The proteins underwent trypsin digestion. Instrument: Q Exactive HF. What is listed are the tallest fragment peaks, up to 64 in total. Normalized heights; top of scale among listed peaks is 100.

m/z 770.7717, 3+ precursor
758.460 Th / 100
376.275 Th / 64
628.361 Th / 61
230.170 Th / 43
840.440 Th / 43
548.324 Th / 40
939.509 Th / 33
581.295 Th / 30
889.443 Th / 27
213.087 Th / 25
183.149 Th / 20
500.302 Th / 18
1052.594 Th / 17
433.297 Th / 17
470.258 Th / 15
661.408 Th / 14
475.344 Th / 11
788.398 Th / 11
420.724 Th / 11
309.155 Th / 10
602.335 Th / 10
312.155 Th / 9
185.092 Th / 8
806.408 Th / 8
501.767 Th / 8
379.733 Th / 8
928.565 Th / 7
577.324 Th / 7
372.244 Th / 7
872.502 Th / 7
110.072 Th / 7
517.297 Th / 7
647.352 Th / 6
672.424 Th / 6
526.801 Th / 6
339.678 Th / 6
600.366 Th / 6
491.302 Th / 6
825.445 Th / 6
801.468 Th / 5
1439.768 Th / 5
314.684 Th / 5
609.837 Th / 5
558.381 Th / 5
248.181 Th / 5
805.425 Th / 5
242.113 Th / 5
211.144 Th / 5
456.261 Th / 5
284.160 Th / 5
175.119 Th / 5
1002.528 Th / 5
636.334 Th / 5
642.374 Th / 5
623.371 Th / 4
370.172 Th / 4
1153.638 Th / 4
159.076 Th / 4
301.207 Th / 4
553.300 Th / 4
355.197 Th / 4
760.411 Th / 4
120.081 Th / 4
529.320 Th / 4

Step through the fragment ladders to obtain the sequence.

The precursor appears at m/z 770.7717 with charge 3+; its neutral mass is 2309.293 Da.

Reading the y ions from the C-terminus, with water plus a proton (19.018) as the start:
y1 376.275: +357.257 = K(+229.16)
y2 491.302: +115.027 = D
y3 548.324: +57.022 = G
y4 661.408: +113.084 = L/I
y5 758.460: +97.052 = P
y7 928.565: +170.105 = a gap that could be A + V, or G + L/I
Subtracting the last y ion from MH+: 1381.74 = a gap that this step does not resolve

Reading the b ions from the N-terminus, with a proton (1.007) as the start:
b1 301.207: +300.200 = A with the terminal +229.16
b2 372.244: +71.037 = A
b3 500.302: +128.058 = Q
b4 628.361: +128.059 = Q
b6 840.440: +212.079 = a gap that could be D + P
b7 939.509: +99.069 = V
b8 1052.594: +113.085 = L/I
b9 1153.638: +101.044 = T
b 1439.768: +286.130 = a gap that this step does not resolve

Joining the ladders at b 1153.638 and y 928.565: 229.10 = a gap that could be Q + T
Joining the ladders at b 1439.768 and y 928.565: 57.03 = G
Joining the ladders at b 1439.768 and y 758.460: 113.08 = L/I

From these steps alone: (+229.16)-AAQQ<212.079>VLT<229.10>GLPLGDK(+229.16). Mass does not tell L from I, so L stands for either.

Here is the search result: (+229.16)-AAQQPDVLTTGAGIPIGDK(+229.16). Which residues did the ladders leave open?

212.079 = PD (calculated 212.080)
229.10 = TGA (calculated 229.106)
Total: 2309.300 Da calculated, 2309.293 Da from the precursor.

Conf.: 99%
Peaks accounted for:
758.460  y5
376.275  y1
628.361  b4
230.170  tag ion
840.440  b6
548.324  y3
939.509  b7
213.087  int(PD)
183.149  int(IP-CO)
500.302  b3
1052.594  b8
661.408  y4
312.155  int(PDV)
185.092  int(PD-CO)
379.733  y5++
928.565  y7
372.244  b2
600.366  a4
491.302  y2
1439.768  b13
211.144  int(IP)
1153.638  b9
159.076  int(TG)
301.207  b1